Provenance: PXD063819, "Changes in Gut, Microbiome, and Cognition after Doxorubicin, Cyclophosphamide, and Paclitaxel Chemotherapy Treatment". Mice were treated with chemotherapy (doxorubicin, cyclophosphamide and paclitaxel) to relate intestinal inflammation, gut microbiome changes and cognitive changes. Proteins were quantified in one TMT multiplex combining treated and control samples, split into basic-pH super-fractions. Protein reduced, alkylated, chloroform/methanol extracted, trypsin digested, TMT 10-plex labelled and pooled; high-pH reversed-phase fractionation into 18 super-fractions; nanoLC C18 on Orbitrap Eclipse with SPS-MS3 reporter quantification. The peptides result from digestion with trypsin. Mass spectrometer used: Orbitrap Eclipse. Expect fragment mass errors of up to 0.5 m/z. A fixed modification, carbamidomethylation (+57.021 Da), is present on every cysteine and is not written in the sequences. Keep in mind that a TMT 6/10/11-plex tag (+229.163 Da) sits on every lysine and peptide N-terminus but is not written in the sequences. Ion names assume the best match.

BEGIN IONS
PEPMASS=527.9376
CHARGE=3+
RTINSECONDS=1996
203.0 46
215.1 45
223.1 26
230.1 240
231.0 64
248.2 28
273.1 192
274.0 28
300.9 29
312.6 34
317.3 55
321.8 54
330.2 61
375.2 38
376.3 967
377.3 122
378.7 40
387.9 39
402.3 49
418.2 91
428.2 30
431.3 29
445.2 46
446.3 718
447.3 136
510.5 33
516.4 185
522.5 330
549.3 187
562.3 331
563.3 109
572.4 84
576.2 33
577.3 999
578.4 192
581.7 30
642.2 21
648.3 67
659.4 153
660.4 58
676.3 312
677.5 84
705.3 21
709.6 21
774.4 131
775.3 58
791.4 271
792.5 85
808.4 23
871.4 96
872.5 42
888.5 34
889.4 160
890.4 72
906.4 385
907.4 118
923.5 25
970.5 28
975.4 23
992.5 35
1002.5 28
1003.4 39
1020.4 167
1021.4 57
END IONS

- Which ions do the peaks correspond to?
  376.3 y(1) +K, 562.3 y(2) +W, 317.3 b(1) +S, 446.3 b(2) +E, 577.3 b(3) +M, 1020.4 b(7), 659.4 y(3)-NH3, 774.4 y(4)-NH3, 889.4 y(5)-NH3, 428.2 b(2)-H2O, 1002.5 b(7)-H2O, 1003.4 b(7)-NH3, 418.2 a(2), 549.3 a(3), 676.3 y(3) or b(4), 791.4 y(4) or b(5), 906.4 y(5) or b(6), 377.3 y(1) 13C, 447.3 b(2) 13C, 563.3 y(2) 13C, 578.4 b(3) 13C, 660.4 y(3)-NH3 13C, 775.3 y(4)-NH3 13C, 890.4 y(5)-NH3 13C, 1021.4 b(7) 13C

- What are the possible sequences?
  - SEMVDDNWK | 99%

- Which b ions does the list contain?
  b1, b2, b3 and b7.

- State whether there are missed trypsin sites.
  There are none.

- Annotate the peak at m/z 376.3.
  m/z 376.3 is identified as y(1), representing the last residue (K), charge 1+.